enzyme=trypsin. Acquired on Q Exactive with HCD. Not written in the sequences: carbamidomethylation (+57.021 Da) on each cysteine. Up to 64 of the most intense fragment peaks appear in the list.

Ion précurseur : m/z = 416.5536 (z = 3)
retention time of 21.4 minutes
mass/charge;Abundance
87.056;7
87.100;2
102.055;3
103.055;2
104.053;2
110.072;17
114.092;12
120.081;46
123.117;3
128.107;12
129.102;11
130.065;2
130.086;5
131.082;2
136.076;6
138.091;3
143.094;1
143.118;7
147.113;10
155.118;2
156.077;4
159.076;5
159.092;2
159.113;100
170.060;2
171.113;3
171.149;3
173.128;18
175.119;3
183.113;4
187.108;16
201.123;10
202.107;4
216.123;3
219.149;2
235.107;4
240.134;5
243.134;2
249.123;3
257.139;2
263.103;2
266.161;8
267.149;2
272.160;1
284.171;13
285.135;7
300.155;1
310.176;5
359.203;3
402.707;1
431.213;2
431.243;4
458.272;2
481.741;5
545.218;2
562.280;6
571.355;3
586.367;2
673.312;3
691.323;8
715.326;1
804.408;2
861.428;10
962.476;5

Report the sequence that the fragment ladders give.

Since the precursor at m/z 416.5536 has charge 3+, its neutral mass is 1246.639 Da.

We read the y series from the C-terminus, starting from water plus a proton (19.018):
y1 147.113: +128.095 = K
y2 284.171: +137.058 = H
y3 431.243: +147.072 = F
y4 562.280: +131.037 = M
y5 691.323: +129.043 = E
y6 804.408: +113.085 = L/I
y7 861.428: +57.020 = G
y8 962.476: +101.048 = T
From the last y ion to the whole peptide (MH+): 285.17 = a gap, left open

The steps fix (285.17 Da)TGLEMFHK, where a mass stands for residues that they leave open. Each L may be isoleucine.

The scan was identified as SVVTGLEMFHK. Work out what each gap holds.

285.17: SVV, 285.169 by calculation
Peptide mass: 1246.638 Da (calculated).

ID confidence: 99%
Peak assignments:
147.113 y1 +K
284.171 y2 +H
431.243 y3 +F
216.123 y3++
562.280 y4 +M
691.323 y5 +E
804.408 y6 +L
402.707 y6++
861.428 y7 +G
431.213 y7++
962.476 y8 +T
481.741 y8++
187.108 b2 +SV
129.102 y1-H2O
130.086 y1-NH3
266.161 y2-H2O
673.312 y5-H2O
159.113 a2
131.082 internal-TG-CO
143.118 internal-GL-CO
159.076 internal-TG
171.113 internal-GL
173.128 internal-VT-CO
183.113 internal-VT-H2O
201.123 internal-VT
243.134 internal-LE
257.139 internal-FH-CO
272.160 internal-TGL
285.135 internal-FH
300.155 internal-GLE
545.218 internal-EMFH
102.055 Imm-E
104.053 Imm-M
110.072 Imm-H
120.081 Imm-F